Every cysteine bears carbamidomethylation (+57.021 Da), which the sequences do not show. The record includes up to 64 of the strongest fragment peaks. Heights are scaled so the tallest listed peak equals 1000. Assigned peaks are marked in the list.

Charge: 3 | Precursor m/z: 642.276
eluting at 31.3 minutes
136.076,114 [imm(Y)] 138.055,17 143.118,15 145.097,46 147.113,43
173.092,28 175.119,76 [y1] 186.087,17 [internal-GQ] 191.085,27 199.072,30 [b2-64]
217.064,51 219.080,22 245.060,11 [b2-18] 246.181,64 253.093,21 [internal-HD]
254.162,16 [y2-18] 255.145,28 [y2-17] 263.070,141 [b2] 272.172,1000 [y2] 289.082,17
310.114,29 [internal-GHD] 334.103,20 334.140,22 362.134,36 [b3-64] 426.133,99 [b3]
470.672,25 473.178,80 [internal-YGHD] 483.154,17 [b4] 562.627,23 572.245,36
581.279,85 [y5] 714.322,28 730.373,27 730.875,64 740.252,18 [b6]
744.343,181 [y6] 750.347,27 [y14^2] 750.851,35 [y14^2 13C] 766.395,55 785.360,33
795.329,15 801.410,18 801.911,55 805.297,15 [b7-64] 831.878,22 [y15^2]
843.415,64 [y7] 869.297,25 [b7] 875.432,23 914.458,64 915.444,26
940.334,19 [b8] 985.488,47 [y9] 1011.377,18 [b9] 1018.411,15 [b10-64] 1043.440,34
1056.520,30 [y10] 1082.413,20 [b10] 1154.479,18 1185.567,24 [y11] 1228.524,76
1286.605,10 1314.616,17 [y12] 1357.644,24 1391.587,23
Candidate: M[+15.9949]DYGQEEAAAVYGHDPR - high
Modified residues: oxidation on M1 | Formula: C81H117N23O30S | Calculated mass: 1923.8057 Da | Explained intensity: 69% | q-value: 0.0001 | From protein: NADH-glutamate synthase small subunit (gltD, P72762) | Location: 347-363

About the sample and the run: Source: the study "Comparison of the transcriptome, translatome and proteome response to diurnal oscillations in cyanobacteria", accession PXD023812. Sampled organism(s): Synechocystis sp. PCC 6803 substr. GT-I. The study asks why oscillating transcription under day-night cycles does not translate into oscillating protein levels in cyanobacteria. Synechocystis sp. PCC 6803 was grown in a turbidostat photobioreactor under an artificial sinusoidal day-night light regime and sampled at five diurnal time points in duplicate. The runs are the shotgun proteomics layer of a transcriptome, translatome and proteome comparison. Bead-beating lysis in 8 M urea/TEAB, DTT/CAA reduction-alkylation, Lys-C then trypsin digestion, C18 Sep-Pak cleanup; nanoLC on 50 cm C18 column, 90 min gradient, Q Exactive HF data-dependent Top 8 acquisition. Sample conditions: strain: PCC 6803 substrain GT-I; material: cells; medium: BG-11; setting: turbidostat photobioreactor, artificial day-night light regime, 7% CO2. Protease for the digest: trypsin. Instrument: Q Exactive HF; fragmentation: HCD.